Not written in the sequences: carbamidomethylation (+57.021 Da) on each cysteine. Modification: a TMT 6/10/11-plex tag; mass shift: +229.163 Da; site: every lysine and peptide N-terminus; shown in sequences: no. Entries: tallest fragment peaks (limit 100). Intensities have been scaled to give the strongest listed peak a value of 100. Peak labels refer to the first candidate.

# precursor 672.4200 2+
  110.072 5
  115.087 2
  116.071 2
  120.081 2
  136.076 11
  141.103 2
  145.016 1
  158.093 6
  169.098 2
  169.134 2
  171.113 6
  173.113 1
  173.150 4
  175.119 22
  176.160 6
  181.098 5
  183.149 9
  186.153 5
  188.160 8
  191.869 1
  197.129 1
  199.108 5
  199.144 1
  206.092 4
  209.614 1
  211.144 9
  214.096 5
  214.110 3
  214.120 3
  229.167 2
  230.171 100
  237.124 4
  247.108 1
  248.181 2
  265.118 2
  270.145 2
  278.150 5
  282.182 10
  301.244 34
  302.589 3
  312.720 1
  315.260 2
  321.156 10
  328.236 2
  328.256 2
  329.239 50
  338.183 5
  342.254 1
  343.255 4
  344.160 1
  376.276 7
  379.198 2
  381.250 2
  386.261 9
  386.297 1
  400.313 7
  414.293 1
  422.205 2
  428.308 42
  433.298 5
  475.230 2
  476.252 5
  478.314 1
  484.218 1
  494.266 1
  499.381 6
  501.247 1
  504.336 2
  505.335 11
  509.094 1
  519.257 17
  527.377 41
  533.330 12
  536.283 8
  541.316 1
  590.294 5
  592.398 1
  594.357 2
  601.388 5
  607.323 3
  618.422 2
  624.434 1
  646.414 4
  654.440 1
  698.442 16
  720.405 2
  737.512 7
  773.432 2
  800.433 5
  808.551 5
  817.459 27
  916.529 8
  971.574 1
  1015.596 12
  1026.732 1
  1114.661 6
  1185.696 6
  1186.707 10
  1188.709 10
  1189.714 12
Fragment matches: 175.12 y1 +R, 338.18 y2 +Y, 536.28 y4 +PT, 607.32 y5 +A, 720.41 y6 +I, 817.46 y7 +P, 916.53 y8 +V, 1015.60 y9 +V, 329.24 b1 +V, 428.31 b2 +V, 527.38 b3 +V, 624.43 b4 +P, 737.51 b5 +I, 808.55 b6 +A, 158.09 y1-NH3, 321.16 y2-NH3, 422.21 y3-NH3, 519.26 y4-NH3, 590.29 y5-NH3, 800.43 y7-NH3, 301.24 a1, 400.31 a2, 499.38 a3, 141.10 int AP-CO, 169.10 int AP, 169.13 int VP-CO, 171.11 int PT-CO, 181.10 int PT-H2O, 183.15 int PI-CO, 197.13 int VP, 199.11 int PT, 199.14 int VV, 211.14 int PI, 237.12 int TY-CO, 247.11 int TY-H2O, 265.12 int TY, 270.15 int APT, 282.18 int PIA, 381.25 int VPIA, 136.08 immonium Y, 230.17 intact tag
Putative IDs: {"VVVPIAPTYR": "99%"}
Formula: C61[13C]4H107N14[15N]O15
Share of listed intensity explained: 69%
Bond coverage: 8 of 9
Species: Mus musculus
Stretches of unproven order: P7-T8
Likely co-fragmented peptide: VGFLPPAGK [z=2] - 376.28 y1, 386.26 b2, 433.30 y2, 504.34 y3, 533.33 b3, 601.39 y4, 646.41 b4, 698.44 y5

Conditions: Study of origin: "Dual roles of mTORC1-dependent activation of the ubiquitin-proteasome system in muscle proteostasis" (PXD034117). Derived from Mus musculus. Digestion of the proteins employed trypsin. Source instrument: Q Exactive HF.